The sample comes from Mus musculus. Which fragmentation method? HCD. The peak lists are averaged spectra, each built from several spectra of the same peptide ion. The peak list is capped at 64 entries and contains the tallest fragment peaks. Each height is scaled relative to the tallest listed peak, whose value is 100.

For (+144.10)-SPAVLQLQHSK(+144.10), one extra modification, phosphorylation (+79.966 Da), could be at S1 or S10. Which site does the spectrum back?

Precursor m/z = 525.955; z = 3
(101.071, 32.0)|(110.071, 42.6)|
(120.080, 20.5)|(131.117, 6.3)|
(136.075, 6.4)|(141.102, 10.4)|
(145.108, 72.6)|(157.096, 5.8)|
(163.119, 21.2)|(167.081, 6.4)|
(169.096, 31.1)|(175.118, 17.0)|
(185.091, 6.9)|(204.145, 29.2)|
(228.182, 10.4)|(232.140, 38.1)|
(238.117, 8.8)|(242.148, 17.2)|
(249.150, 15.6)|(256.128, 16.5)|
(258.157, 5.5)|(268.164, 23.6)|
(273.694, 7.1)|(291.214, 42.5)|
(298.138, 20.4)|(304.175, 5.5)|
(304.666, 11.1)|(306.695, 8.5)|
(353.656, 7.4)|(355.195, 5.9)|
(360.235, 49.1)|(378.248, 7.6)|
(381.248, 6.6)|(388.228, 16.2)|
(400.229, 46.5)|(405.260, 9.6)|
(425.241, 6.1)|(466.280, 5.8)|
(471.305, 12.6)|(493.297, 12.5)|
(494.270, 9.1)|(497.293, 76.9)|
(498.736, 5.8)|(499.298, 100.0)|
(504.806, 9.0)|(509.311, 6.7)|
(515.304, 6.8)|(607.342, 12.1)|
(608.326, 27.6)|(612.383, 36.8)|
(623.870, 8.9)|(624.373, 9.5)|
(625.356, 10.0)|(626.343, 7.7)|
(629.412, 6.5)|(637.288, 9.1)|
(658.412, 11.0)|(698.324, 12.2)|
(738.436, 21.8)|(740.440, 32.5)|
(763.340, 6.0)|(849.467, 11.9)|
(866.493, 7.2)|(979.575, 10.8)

S10, not S1, is consistent with b1 at 232.140, b3 at 400.229 and b5 at 612.383. The modification resides on S10; written in full, (+144.10)-SPAVLQLQHS(+79.97)K(+144.10).

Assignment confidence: confident, 99%
Assigned peaks: 291.214 y1, 298.138 y3 2+, 232.140 b1, 400.229 b3, 499.298 b4, 612.383 b5, 740.440 b6, 360.235 y2-H3PO4, 497.293 y3-H3PO4, 249.150 y3-H3PO4 2+, 625.356 y4-H3PO4, 353.656 y4-NH3 2+, 738.436 y5-H3PO4, 866.493 y6-H3PO4, 979.575 y7-H3PO4, 623.870 y10-H3PO4 2+, 204.145 a1, 471.305 a4, 493.297 prec-H3PO4 3+, 141.102 int. PA-CO, 169.096 int. PA, 242.148 int. LQ, 268.164 int. PAV, 381.248 int. PAVL, 509.311 int. PAVLQ, 101.071 imm. Q, 110.071 imm. H, 145.108 cleaved tag, 624.373 y10-H3PO4 2+ isotope